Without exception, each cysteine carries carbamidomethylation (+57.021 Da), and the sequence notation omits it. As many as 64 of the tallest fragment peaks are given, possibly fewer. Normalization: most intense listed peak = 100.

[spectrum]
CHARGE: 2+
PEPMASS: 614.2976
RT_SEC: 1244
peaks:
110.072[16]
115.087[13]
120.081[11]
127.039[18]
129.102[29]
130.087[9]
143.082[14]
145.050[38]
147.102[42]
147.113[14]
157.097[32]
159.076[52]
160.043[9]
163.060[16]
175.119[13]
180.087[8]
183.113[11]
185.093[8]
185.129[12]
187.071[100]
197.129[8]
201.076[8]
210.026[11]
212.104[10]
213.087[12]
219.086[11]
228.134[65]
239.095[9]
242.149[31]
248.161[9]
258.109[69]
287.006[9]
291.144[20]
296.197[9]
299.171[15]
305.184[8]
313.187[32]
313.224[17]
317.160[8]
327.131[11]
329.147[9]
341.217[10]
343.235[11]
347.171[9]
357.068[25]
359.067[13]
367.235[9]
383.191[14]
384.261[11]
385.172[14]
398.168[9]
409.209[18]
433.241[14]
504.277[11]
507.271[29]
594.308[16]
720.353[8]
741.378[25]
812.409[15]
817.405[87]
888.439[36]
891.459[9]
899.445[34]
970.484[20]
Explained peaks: 120.081 (Imm-F), 129.102 (y1-H2O), 130.087 (y1-NH3), 147.113 (y1), 159.076 (a2), 187.071 (b2), 258.109 (b3), 305.184 (y3), 329.147 (b4), 398.168 (b5-H2O), 507.271 (y5), 594.308 (y6), 741.378 (y7), 812.409 (y8), 899.445 (y9), 970.484 (y10)
Peptide: DAAASAFSTTSAK [99%]
Modified residues: none; Molecular formula: C51H82N14O21; Monoisotopic mass: 1226.5779 Da; Bonds covered: 9 of 12; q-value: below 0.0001; From protein: Polycystin cation channel PKD1/PKD2 domain-containing protein (CHLRE_12g539650v5, A0A2K3D706); Species: Chlamydomonas reinhardtii; Precursor neutral mass: 1226.581 Da; Residues the ladder does not order: D1-A2, S11-A12
Probable second peptide in the scan: VGALAPSEASAGAK (2+), giving 157.097 (b2), 228.134 (b3), 341.217 (b4), 433.241 (y5), 504.277 (y6), 720.353 (y8), 817.405 (y9), 888.439 (y10)

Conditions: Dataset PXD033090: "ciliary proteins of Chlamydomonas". The analysed material came from Chlamydomonas reinhardtii. The study asks how different transition zone proteins control the protein composition of cilia in Chlamydomonas reinhardtii. Cilia were isolated from wild type and three transition zone mutants (tctn1, cep290, nphp4) and profiled by label-free proteomics. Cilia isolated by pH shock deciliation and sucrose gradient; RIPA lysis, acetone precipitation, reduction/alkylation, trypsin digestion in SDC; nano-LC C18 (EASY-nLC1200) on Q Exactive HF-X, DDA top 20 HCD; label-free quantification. Conditions of this sample: strain: 21gr (CC-1690, mt+); genotype: wild type; material: cilia. The proteins had been digested by trypsin. Fragmentation = HCD.